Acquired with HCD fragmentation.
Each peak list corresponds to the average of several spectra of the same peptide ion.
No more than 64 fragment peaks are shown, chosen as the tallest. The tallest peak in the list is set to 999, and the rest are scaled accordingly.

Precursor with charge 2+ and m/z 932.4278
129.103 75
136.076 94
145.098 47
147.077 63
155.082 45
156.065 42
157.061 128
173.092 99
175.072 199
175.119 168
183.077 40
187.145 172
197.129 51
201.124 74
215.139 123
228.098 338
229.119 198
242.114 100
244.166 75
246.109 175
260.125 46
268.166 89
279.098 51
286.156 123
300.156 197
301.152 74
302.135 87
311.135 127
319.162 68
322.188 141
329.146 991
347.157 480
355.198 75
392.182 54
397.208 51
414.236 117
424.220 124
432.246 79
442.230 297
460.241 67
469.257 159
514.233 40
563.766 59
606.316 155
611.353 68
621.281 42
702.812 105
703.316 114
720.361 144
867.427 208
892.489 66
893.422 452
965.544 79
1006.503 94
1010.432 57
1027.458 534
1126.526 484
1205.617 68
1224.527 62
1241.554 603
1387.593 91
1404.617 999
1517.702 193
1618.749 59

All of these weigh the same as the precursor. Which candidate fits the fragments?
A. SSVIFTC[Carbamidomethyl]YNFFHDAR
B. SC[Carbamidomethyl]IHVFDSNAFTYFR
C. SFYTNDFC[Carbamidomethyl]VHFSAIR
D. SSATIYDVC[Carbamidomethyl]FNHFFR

Answer: D
Ion matches (b and y): 3 for A, 2 for B, 1 for C and 20 for D.

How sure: firm
Assignments: y1 (175.12), y2 (322.19), y3 (469.26), y4 (606.32), y5 (720.36), y6 (867.43), y7 (1027.46), y7^2 (514.23), y8 (1126.53), y8^2 (563.77), y9 (1241.55), y9^2 (621.28), y10 (1404.62), y10^2 (702.81), y11 (1517.70), y12 (1618.75), b2 (175.07), b3 (246.11), b4 (347.16), b5 (460.24), y7-17 (1010.43), y9-17 (1224.53), y10-17 (1387.59), b2-18 (157.06), b3-18 (228.10), b4-18 (329.15), b5-18 (442.23), a2 (147.08), a4 (319.16), a5 (432.25), int AT-28 (145.10), int AT-18 (155.08), int AT (173.09), int TI-28 (187.15), int TI-18 (197.13), int TI (215.14), int SAT-18 (242.11), int SAT (260.13), int YD (279.10), int IYD (392.18), Imm-Y (136.08), y10^2 13C (703.32)